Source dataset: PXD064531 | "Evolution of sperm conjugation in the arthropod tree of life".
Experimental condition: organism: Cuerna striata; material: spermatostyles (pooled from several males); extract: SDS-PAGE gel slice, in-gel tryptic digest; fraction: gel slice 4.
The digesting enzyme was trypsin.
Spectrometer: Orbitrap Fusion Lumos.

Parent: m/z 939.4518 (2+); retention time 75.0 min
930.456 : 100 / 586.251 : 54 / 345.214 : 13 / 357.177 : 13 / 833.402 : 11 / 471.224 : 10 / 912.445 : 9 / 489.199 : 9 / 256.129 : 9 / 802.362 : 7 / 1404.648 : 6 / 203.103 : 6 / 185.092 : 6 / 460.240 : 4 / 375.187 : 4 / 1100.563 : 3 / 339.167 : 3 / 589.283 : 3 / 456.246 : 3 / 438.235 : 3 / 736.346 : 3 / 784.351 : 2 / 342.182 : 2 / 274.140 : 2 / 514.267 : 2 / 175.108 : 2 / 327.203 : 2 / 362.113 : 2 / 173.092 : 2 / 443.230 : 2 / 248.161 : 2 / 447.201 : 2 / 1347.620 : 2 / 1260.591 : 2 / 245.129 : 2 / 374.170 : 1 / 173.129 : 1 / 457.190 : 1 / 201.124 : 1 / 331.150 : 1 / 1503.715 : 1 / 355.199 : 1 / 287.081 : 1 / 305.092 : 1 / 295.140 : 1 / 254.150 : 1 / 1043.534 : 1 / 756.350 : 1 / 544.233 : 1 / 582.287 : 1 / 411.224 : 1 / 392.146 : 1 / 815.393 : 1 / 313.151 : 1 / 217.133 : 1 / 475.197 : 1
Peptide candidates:
1. TTATVGSC(+57.02)GIPPFEDPTK, very high
Mods: carbamidomethylation on C8; Elemental formula: C81H128N20O29S; Matched intensity: 90%; Bond coverage: 15 of 17; Protein: Uncharacterized protein (g.13270, A0A1B6F1L2); Protein positions: 26-43; Precursor neutral mass: 1876.889 Da; Residues the ladder does not order: T17-K18
Matched peaks:
* 173.09 = internal-TA
* 173.13 = internal-TV-CO
* 175.11 = a2
* 185.09 = b2-H2O
* 201.12 = internal-TV
* 203.10 = b2
* 217.13 = internal-PF-CO
* 245.13 = internal-PF
* 248.16 = y2
* 256.13 = b3-H2O
* 274.14 = b3
* 287.08 = internal-GSC(+57.02)-H2O
* 305.09 = internal-GSC(+57.02)
* 327.20 = y3-H2O
* 342.18 = internal-PPF
* 345.21 = y3
* 357.18 = b4-H2O
* 362.11 = internal-GSC(+57.02)G
* 374.17 = internal-PFE
* 375.19 = b4
* 392.15 = internal-FED
* 456.25 = b5-H2O
* 460.24 = y4
* 471.22 = internal-PPFE
* 489.20 = internal-PFED
* 586.25 = internal-PPFED
* 589.28 = y5
* 736.35 = y6
* 815.39 = y7-H2O
* 833.40 = y7
* 912.45 = y8-H2O
* 930.46 = y8
* 1043.53 = y9
* 1100.56 = y10
* 1260.59 = y11
* 1347.62 = y12
* 1404.65 = y13
* 1503.72 = y14